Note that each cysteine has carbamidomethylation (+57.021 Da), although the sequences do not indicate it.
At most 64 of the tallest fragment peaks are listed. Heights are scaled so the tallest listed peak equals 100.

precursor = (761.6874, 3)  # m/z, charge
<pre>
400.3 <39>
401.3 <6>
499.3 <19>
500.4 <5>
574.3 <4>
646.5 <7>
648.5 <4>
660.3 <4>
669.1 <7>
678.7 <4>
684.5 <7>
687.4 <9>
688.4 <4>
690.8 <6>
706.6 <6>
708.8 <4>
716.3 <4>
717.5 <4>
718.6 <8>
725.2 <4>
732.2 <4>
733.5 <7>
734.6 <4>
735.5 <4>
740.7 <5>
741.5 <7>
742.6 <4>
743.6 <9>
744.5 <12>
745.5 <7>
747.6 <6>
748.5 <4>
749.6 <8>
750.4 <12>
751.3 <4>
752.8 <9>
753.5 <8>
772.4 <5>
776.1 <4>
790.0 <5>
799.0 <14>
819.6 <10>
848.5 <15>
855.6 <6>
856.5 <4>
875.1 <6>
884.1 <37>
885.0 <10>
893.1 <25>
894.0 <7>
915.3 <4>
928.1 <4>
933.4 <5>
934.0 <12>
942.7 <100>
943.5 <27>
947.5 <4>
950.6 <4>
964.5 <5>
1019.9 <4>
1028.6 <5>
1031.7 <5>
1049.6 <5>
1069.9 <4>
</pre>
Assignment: AWNTTLADNMSMVDSFVPQR (confidence 90%)
Precursor error: -2.5 ppm
Bond coverage: 6 of 19
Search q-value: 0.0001
Measured neutral mass: 2282.040 Da
Order not fixed by the main ion series: A1-L6, A7-V13, P18-R20
Ions assigned: y3 (400.3), y3 isotope (401.3), y4 (499.3), y4 isotope (500.4), y5 (646.5), b6 (687.4), b6 isotope (688.4), y6 (733.5), y6 isotope (734.6), y14^2 (799.0), b15^2 (819.6), y7 (848.5), b16-H2O^2 (884.1), b16^2 (893.1), b17^2 (942.7)

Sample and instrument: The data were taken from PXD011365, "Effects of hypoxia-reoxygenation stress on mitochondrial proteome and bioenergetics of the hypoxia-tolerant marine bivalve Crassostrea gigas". Derived from Magallana gigas. The sample: material: gill mitochondria; extract: phosphoprotein-enriched mitochondrial proteins. Digestion of the proteins employed trypsin. Low-resolution MS/MS; allow 0.5 m/z on fragment masses.